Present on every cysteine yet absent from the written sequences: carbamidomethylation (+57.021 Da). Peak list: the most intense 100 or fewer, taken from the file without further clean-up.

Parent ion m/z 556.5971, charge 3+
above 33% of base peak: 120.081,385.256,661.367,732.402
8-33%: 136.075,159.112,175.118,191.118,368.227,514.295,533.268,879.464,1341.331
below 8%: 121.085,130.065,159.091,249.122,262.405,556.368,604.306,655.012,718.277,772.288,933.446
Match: TNSNWDAFAFEPIR
Estimated confidence: confident
PTMs: none | Elemental formula: C76H106N20O23 | Theoretical neutral mass: 1666.7740 Da | Precursor error: -2.7 ppm | Share of listed intensity explained: 78% | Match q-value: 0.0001 | Source protein: Thiamine thiazole synthase (thi4, U6EAH4) | Residues: 35-48 | Protein's organism: Verticillium dahliae | Measured neutral mass: 1666.769 Da
Fragment ions: 120.081 imm F, 121.085 imm F iso1, 159.091 imm W, 175.118 y1, 368.227 y3-NH3, 385.256 y3, 514.295 y4, 533.268 y9^2, 661.367 y5, 718.277 b6, 732.402 y6, 772.288 b7-NH3, 879.464 y7

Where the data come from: Organism: Verticillium dahliae JR2. Conditions of this sample: strain: JR2; material: mycelium; medium: potato dextrose medium; time: 72 h growth; extract: GFP-Trap affinity pull-down. The proteins were cleaved with trypsin. Mass spectrometer: Q Exactive HF. Where isotope peaks gave a fragment's charge, it was converted to its singly charged m/z.